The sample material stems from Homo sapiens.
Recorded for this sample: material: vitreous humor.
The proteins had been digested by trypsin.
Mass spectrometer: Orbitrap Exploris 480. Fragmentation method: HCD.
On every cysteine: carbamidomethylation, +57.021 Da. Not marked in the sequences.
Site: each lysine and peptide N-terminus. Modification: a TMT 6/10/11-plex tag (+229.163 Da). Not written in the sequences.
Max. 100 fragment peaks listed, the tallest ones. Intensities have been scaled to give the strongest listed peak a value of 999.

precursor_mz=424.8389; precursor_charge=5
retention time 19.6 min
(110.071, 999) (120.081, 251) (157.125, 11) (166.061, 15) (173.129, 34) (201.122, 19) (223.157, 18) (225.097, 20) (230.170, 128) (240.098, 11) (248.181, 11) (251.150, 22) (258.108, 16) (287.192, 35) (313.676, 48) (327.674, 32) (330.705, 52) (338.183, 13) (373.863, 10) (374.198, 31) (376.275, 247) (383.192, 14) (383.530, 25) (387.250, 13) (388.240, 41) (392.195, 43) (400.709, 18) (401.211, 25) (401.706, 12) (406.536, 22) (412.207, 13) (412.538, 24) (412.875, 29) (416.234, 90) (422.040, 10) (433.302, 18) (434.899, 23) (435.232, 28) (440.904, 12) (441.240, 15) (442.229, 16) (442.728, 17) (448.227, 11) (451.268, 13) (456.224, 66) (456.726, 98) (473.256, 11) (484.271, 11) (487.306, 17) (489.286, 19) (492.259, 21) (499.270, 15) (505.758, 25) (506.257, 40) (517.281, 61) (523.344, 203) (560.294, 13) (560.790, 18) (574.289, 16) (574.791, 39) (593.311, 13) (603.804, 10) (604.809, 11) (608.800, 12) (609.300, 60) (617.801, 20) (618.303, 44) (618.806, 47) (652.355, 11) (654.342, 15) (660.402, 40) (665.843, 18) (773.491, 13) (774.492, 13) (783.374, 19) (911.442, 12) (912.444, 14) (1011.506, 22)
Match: GETHEQVHSILHFK (confidence 0.99)
Mods: only the fixed ones
Elemental formula: C90[13C]8H152N24[15N]2O26
Monoisotopic mass: 2119.1580 Da
Precursor neutral mass: 2119.158 Da
Order not fixed by the main ion series: none
Annotated peaks:
110.071	imm(H)
120.081	imm(F)
173.129	internal-SI-CO
201.122	internal-SI
223.157	internal-LH-CO
225.097	internal-HS
230.170	intact tag
240.098	internal-EQ-H2O
251.150	internal-LH
258.108	internal-EQ
287.192	b1
327.674	b4 2+
330.705	y3 2+
338.183	internal-HSI
376.275	y1
383.192	b8 3+
387.250	y4 2+
388.240	a2
392.195	b5 2+
412.207	b9 3+
416.234	b2
451.268	internal-HSIL
456.224	b6 2+
487.306	y6 2+
489.286	a3
499.270	b3-H2O
505.758	b7 2+
517.281	b3
523.344	y2
574.289	b8 2+
608.800	b9-H2O 2+
617.801	b9 2+
654.342	b4
660.402	y3
773.491	y4
911.442	b6